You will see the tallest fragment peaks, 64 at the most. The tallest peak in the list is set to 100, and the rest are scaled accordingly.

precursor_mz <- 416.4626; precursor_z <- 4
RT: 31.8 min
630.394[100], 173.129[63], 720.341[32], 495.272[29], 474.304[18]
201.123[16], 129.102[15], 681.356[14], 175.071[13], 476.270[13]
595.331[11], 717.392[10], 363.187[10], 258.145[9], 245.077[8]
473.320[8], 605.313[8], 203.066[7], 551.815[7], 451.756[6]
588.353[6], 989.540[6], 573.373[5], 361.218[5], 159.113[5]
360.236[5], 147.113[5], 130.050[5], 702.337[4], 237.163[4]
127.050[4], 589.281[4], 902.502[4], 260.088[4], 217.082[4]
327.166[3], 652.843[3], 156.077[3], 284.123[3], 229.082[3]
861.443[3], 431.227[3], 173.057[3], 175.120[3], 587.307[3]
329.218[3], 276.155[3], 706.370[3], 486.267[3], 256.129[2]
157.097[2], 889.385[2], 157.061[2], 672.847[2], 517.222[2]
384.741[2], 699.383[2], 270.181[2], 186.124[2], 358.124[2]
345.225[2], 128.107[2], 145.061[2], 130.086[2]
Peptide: DSVGDSLSGKEDLGRK
Confidence: 99%
Modifications: none | Molecular formula: C67H115N21O28 | Error: -0.4 ppm | Intensity explained: 33% | Cleavages seen: 12 of 15 | Protein match: MAX gene-associated protein (MGA, Q8IWI9) | Location: 571-586 | Measured neutral mass: 1661.821 Da
Interpreted peaks:
* 129.102 = y1-18
* 130.086 = y1-17
* 147.113 = y1
* 175.071 = a2
* 203.066 = b2
* 237.163 = y4^2
* 258.145 = internal-LSG
* 260.088 = internal-GDS
* 284.123 = b3-18
* 360.236 = y3
* 451.756 = y8^2
* 473.320 = y4
* 486.267 = y9-18^2
* 495.272 = y9^2
* 551.815 = y10^2
* 588.353 = y5
* 595.331 = y11^2
* 652.843 = y12^2
* 672.847 = y13-17^2
* 681.356 = y13^2
* 699.383 = y6-18
* 717.392 = y6
* 902.502 = y8
* 989.540 = y9

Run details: Organism of origin: Homo sapiens. Sample details: strain: U2OS; treatment: hydroxyurea; time: 2 h; extract: His10-SUMO-2 conjugate purification (denaturing). The digestion used trypsin. Fragmentation: HCD.